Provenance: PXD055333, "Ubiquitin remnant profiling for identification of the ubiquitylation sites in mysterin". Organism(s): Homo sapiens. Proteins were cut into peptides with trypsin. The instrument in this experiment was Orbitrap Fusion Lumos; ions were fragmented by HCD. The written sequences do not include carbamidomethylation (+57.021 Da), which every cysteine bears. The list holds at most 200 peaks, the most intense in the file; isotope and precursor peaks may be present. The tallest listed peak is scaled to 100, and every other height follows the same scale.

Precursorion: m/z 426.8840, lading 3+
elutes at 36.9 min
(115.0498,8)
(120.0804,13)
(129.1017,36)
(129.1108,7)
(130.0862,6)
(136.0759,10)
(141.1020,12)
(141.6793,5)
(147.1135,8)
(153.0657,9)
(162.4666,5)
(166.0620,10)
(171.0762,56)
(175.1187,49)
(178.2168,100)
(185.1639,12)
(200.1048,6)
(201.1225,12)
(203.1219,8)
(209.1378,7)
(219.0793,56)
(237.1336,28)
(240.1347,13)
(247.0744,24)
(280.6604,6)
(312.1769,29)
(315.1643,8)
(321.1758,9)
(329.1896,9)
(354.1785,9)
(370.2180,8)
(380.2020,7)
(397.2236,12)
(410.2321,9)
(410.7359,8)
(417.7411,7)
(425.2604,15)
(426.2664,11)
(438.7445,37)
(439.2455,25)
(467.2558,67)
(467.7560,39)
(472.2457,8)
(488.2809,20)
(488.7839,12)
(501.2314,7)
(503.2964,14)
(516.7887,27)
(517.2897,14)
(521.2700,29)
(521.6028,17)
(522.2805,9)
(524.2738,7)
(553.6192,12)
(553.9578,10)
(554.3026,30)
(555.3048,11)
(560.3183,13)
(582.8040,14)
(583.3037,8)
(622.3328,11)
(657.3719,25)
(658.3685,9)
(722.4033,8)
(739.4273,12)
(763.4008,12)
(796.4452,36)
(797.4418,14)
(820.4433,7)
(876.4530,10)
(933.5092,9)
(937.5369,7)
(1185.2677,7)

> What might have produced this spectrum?
#1 DMVHK(gg)ELHR: secure

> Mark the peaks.
175.1187 = y1 | 219.0793 = a2 | 247.0744 = b2 | 312.1769 = y2 | 425.2604 = y3 | 467.2558 = y6^2 | 467.7560 = y6^2 M+1 | 516.7887 = y7^2 | 517.2897 = y7^2 M+1 | 554.3026 = y4 | 555.3048 = y4 M+1 | 622.3328 = int(HK(gg)EL) | 796.4452 = y5 | 797.4418 = y5 M+1 | 933.5092 = y6

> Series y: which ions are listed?
y1, y2, y3, y4, y5, y6 and y7.